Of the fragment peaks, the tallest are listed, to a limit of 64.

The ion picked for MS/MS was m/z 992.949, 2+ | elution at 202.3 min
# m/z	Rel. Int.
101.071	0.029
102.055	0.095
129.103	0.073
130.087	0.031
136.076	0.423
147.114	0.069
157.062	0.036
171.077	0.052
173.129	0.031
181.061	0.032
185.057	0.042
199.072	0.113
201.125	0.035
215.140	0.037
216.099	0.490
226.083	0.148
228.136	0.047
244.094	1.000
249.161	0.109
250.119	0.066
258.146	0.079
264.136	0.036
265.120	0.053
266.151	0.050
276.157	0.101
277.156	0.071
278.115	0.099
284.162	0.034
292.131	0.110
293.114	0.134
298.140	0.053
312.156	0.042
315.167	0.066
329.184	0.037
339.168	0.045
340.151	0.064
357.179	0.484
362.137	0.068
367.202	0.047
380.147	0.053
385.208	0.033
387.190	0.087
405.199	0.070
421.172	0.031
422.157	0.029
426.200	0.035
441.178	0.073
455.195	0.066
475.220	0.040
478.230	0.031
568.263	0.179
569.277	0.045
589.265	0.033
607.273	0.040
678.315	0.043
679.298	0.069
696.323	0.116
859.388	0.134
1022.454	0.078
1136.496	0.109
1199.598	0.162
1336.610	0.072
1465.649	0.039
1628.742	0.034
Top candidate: NELYESINYYQYEEK - 0.99
Explained intensity: 85% | Cleavages seen: 12 of 14 | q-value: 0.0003 | Neutral mass: 1983.883 Da | Residues whose order the peaks leave open: N1-E2, S6-I7
Marked peaks: y1 147.11; y2 276.16; y3 405.20; y4 568.26; y5 696.32; y6 859.39; y7 1022.45; y8 1136.50; y10 1336.61; y11 1465.65; b2 244.09; b3 357.18; y1-H2O 129.10; y1-NH3 130.09; y2-H2O 258.15; y3-H2O 387.19; y5-H2O 678.32; y5-NH3 679.30; b2-H2O 226.08; b3-H2O 339.17; b3-NH3 340.15; a2 216.10; a3 329.18; internal-SI-CO 173.13; internal-SI 201.13; internal-IN 228.14; internal-LY-CO 249.16; internal-NY-CO 250.12; internal-YQ-CO 264.14; internal-YE-CO 265.12; internal-LY 277.16; internal-NY 278.12; internal-YQ 292.13; internal-YE 293.11; internal-SIN 315.17; internal-YES-H2O 362.14; internal-YES 380.15; internal-QYE 421.17; internal-YEE 422.16; internal-NYY 441.18; internal-YYQ 455.20; internal-SINY 478.23; imm(Q) 101.07; imm(E) 102.06; imm(Y) 136.08

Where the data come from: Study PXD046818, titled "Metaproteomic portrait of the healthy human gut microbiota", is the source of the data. The sample: organism: human gut metagenome; material: feces; clinical group: healthy. Protease for the digest: trypsin. Note that the data were acquired on orbitrap with HCD fragmentation.